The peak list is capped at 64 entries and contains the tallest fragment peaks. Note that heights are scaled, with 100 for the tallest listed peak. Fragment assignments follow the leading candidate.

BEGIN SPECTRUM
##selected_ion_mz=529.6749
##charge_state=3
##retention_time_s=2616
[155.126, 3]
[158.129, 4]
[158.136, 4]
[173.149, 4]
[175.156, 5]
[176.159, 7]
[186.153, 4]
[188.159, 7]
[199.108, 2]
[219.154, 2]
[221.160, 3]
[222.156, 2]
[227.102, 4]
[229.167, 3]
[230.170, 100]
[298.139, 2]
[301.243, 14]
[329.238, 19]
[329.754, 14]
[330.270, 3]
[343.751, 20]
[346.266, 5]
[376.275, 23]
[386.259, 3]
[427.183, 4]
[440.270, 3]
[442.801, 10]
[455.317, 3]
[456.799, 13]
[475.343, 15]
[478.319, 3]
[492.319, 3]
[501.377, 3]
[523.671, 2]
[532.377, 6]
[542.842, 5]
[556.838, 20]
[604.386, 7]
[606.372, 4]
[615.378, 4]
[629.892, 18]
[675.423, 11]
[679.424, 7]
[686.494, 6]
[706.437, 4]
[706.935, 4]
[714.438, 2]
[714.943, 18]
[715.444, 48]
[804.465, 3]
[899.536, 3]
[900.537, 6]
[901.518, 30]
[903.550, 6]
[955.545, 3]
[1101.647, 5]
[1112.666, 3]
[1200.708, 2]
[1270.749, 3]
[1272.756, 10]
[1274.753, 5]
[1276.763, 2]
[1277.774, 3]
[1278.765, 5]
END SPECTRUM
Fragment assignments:
mz,ion
376.275,y1+ +K(+229.16)
475.343,y2+ +V
604.386,y3+ +E
675.423,y4+ +A
804.465,y5+ +E
901.518,y6+ +P
629.892,y7++ +K(+229.16)
329.238,b1+ +(+229.16)-V
686.494,b2+ +K(+229.16)
343.751,b2++
456.799,b4++ +PE
492.319,b5++ +A
1112.666,b6+ +E
556.838,b6++
606.372,b7++ +V
301.243,a1+
523.671,parent-H2O+++
298.139,int PEA
427.183,int PEAE
230.170,whole tag
Proposed sequence: (+229.16)-VK(+229.16)PEAEVK(+229.16)
Certainty: very strong
Molecular formula: C64[13C]12H130N13[15N]3O19; Theoretical neutral mass: 1586.0012 Da; Mass error: +1.1 ppm; Explained intensity: 56%; Cleavages seen: 7 of 7; Taxon: Oryctolagus cuniculus; Residues whose order the peaks leave open: none

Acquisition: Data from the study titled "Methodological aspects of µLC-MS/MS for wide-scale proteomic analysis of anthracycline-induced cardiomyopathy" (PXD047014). Species of origin: Oryctolagus cuniculus. Sample conditions: strain: New Zealand White; material: left ventricular myocardium; tmt channels: daunorubicin-treated and saline control, 3 animals each. The protease used was trypsin. For these measurements the instrument was Q Exactive and fragmentation was done by HCD.